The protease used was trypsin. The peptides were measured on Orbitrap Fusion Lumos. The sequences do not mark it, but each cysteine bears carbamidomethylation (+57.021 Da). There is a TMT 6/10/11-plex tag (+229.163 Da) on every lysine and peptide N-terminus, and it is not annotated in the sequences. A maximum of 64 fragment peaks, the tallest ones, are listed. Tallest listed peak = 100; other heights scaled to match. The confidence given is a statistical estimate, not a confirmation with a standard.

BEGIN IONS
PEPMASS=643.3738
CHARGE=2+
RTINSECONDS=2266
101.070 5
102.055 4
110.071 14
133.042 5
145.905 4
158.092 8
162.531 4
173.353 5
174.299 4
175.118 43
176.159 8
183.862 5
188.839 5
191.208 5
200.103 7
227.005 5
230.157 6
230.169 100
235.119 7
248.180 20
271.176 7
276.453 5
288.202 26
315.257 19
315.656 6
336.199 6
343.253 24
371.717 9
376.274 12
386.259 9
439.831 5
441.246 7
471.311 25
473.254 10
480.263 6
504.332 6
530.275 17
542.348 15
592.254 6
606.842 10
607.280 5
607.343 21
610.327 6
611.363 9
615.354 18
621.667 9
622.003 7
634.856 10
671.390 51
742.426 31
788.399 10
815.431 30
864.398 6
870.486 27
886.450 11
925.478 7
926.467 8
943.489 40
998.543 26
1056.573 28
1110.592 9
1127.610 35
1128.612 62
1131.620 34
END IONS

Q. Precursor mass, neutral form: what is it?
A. 1284.733 Da, where the mass equals 2 times (m/z − 1.00728).

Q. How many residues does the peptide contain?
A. 9 residues.

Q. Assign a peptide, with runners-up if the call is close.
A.
1) LQAEAQQLR [99%]

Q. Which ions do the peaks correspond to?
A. 175.118 y1, 288.202 y2, 615.354 y5, 815.431 y7, 943.489 y8, 343.253 b1, 471.311 b2, 542.348 b3, 671.390 b4, 742.426 b5, 870.486 b6, 998.543 b7, 158.092 y1-NH3, 271.176 y2-NH3, 925.478 y8-H2O, 926.467 y8-NH3, 315.257 a1, 634.856 parent-NH3^2+, 200.103 internal-QA, 441.246 internal-AQQL, 101.070 immonium Q, 102.055 immonium E, 230.169 tag ion

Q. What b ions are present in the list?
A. b1, b2, b3, b4, b5, b6 and b7.

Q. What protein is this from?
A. Hsp90 co-chaperone Cdc37 (CDC37, A0ABI8AJE7), residues 86 to 94 (not unique: other genes encoding it, 1).

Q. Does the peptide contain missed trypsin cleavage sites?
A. The peptide contains none.